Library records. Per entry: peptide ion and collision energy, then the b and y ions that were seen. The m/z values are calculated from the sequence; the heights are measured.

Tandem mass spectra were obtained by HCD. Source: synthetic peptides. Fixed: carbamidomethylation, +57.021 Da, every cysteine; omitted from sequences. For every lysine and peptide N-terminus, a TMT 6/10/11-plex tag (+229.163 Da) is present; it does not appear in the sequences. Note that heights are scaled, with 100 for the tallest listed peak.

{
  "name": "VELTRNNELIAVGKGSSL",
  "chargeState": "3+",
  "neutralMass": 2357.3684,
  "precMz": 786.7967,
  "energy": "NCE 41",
  "mass": [132.102,219.134,329.239,414.761,458.281,471.782,528.804,571.365,593.325,649.867,672.413,706.409,720.445,741.927,791.462,828.514,876.535,947.572,951.055,1015.576,1056.600,1060.656,1173.740,1185.642,1298.727,1411.811,1416.826,1482.848],
  "height": [6,6,39,12,56,10,11,42,100,63,43,48,20,45,13,7,35,47,7,6,5,18,7,15,10,8,6,9],
  "assignment": ["y1","y2","b1","b5^2","b2","b6^2","b7^2","b3","b8^2","b9^2","b4","b10^2","y5","b11^2","b12^2","b5","y7","y8","y16^2","y17^2","b7","y9","y10","b8","b9","b10","y12","b11"]
}

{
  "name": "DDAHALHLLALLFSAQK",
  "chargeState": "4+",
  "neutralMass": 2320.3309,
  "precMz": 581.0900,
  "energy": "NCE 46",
  "mass": [252.671,330.505,334.664,345.197,368.200,370.182,376.276,426.724,429.573,460.224,495.254,504.334,531.261,551.796,575.371,608.338,643.856,662.403,668.320,739.357,809.472,852.441,989.500],
  "height": [2,2,19,2,2,36,51,17,1,14,100,33,11,53,17,24,19,18,16,31,4,46,1],
  "assignment": ["y2^2","b7^3","b4^2","b1","b8^3","b5^2","y1","b6^2","b10^3","b2","b7^2","y2","b3","b8^2","y3","b9^2","b10^2","y4","b4","b5","y5","b6","b7"]
}

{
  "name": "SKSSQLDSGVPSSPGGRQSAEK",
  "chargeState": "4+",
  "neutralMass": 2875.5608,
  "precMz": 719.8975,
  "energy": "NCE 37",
  "mass": [337.734,376.276,381.250,424.766,477.258,488.795,505.318,545.337,576.355,579.825,602.851,623.341,646.367,663.387,666.857,674.877,696.048,715.383,724.411,764.918,791.446,793.428,816.454,834.438,836.944,859.970,894.458,908.496,951.000,976.583,1015.029,1158.643,1204.694,1348.747,1429.760,1447.816],
  "height": [2,6,2,5,5,19,3,11,3,11,50,8,13,5,10,58,5,100,44,3,5,11,2,2,34,2,16,21,6,2,2,2,2,3,5,5],
  "assignment": ["b2^2","y1","b3^2","b4^2","y12^3","b5^2","y2","b6^2","y3","y9^2","b7^2","y10^2","b8^2","y4","y11^2","b9^2","b17^3","y12^2","b10^2","y13^2","y5","y14^2","b12^2","b21^3","y15^2","b13^2","y16^2","b14^2","y17^2","b5","y18^2","y9","b7","b9","y12","b10"]
}

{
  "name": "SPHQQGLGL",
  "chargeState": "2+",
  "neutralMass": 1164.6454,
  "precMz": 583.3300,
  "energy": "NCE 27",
  "mass": [189.123,302.207,317.202,340.190,359.229,404.219,432.730,487.287,489.272,517.783,551.314,615.346,679.372,807.431,849.458,864.453],
  "height": [5,2,5,10,2,43,88,10,100,65,26,5,20,6,2,2],
  "assignment": ["y2","y3","b1","b4^2","y4","b5^2","b6^2","y5","b7^2","b8^2","b3","y6","b4","b5","y8","b6"]
}

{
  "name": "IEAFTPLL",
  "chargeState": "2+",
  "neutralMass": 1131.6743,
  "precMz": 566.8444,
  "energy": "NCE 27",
  "mass": [132.102,245.186,342.239,443.286,472.297,543.334,690.402,790.435,791.450,888.503,1001.587],
  "height": [3,4,52,4,3,6,17,4,100,1,8],
  "assignment": ["y1","y2","y3","y4","b2","b3","b4","y7","b5","b6","b7"]
}

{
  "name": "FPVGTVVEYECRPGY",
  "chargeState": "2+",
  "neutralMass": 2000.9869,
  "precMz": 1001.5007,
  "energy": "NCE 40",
  "mass": [182.081,239.103,336.155,377.239,474.291,492.257,573.360,630.381,652.287,731.429,781.330,830.497,929.566,944.393,1058.608,1073.436,1172.504,1221.672,1271.573,1350.714,1372.620,1429.642,1528.710,1625.763],
  "height": [2,4,38,100,15,9,10,10,37,16,8,12,6,16,6,6,6,1,3,1,1,5,1,7],
  "assignment": ["y1","y2","y3","b1","b2","y4","b3","b4","y5","b5","y6","b6","b7","y7","b8","y8","y9","b9","y10","b10","y11","y12","y13","y14"]
}

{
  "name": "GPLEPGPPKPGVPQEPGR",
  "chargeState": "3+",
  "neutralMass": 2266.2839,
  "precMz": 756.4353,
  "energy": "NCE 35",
  "mass": [175.119,232.140,287.192,329.193,342.177,384.244,458.236,497.328,586.294,626.371,647.377,666.408,683.347,695.904,723.424,743.445,744.430,772.941,780.445,782.416,792.979,821.467,839.437,877.498,885.989,905.535,936.490,942.531,970.056,991.057,1047.093,1293.748,1390.800,1487.853,1544.875,1641.927,1884.054],
  "height": [16,2,24,73,2,4,3,28,1,100,3,47,47,7,7,18,39,9,37,4,28,66,7,6,3,4,83,1,17,7,5,4,18,11,4,13,1],
  "assignment": ["y1","y2","b1","y3","y6^2","b2","y4","b3","y5","b4","y10^2","b9^2","y6","y11^2","b5","b11^2","y12^2","y13^2","b6","y7","b12^2","y14^2","y8","b7","y15^2","b14^2","y9","y16^2","b15^2","y17^2","b17^2","y10","y11","y12","y13","y14","y16"]
}

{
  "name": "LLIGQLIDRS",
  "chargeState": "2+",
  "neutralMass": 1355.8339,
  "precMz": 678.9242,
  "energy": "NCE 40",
  "mass": [106.050,262.151,343.254,377.178,456.338,490.262,569.422,626.403,788.426,867.586,901.510,980.671,1014.594,1095.698],
  "height": [1,89,89,7,84,4,100,8,25,22,29,3,32,10],
  "assignment": ["y1","y2","b1","y3","b2","y4","b3","b9^2","y7","b6","y8","b7","y9","b8"]
}

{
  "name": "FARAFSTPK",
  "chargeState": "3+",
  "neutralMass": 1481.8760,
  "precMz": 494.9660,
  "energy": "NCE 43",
  "mass": [237.168,302.692,338.211,376.276,377.239,411.745,440.260,448.276,455.261,473.328,505.785,553.830,574.376,604.377,661.408,675.414,808.477,822.482,879.514,909.514,1010.562],
  "height": [34,30,3,50,22,3,2,17,4,100,4,3,7,2,10,1,3,1,3,2,2],
  "assignment": ["y2^2","b3^2","b4^2","y1","b1","b5^2","y6^2","b2","b6^2","y2","b7^2","y8^2","y3","b3","y4","b4","y5","b5","y6","b6","b7"]
}

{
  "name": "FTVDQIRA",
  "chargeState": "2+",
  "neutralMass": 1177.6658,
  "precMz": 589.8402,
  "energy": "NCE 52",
  "mass": [246.156,359.240,377.239,478.286,487.299,577.355,602.326,692.382,701.394,802.442,820.440],
  "height": [23,9,85,100,45,30,4,74,3,5,7],
  "assignment": ["y2","y3","b1","b2","y4","b3","y5","b4","y6","y7","b5"]
}